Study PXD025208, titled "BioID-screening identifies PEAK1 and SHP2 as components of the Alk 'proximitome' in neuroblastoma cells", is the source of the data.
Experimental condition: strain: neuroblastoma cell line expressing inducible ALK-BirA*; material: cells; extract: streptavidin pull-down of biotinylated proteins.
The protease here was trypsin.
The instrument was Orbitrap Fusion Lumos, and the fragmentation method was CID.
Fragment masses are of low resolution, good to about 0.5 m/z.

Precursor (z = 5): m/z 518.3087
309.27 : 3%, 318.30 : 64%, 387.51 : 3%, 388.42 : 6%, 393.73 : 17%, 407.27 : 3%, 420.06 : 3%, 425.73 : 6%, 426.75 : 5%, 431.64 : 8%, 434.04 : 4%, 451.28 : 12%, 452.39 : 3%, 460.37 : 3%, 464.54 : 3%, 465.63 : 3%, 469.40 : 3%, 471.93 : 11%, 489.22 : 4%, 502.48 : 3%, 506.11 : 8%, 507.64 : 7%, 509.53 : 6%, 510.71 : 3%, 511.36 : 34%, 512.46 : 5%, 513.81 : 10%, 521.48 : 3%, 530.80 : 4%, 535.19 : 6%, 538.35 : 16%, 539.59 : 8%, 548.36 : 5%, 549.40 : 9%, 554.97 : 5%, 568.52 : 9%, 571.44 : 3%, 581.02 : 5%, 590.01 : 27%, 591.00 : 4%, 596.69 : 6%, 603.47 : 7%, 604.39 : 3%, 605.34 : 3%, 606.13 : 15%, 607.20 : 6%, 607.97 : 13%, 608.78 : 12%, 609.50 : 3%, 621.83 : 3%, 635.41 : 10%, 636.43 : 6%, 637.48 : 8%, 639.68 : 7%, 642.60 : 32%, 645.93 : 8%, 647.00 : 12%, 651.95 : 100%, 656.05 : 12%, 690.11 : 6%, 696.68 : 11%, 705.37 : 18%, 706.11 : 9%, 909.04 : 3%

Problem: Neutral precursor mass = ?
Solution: 2586.507 Da, from (m/z − 1.00728) × 5.

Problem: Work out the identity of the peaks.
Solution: 318.30 -> y3^2; 393.73 -> y8^3; 451.28 -> y1; 452.39 -> y1+i; 471.93 -> y6^2; 538.35 -> y2; 549.40 -> b10^3; 568.52 -> b11^3; 590.01 -> y8^2; 635.41 -> y3; 651.95 -> b13^3; 656.05 -> b7^2; 696.68 -> b8-H2O^2; 705.37 -> b8^2

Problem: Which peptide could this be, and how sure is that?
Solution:
1) [+304.2071]-EK[+304.2071]ANGTTVHVGIHPSK[+304.2071], probability 99%

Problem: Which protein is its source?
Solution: Ribosomal protein uL24-like (RPL26L1, Q9UNX3), residues 88 to 103 (other genes whose proteins hold it: 1).

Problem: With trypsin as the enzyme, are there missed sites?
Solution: Missed after K2; count 1.

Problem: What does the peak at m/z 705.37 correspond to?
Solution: The m/z 705.37 peak is b8^2, meaning the first 8 residues (EKANGTTV), charge 2+.

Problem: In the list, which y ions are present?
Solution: y1, y2, y3, y6 and y8.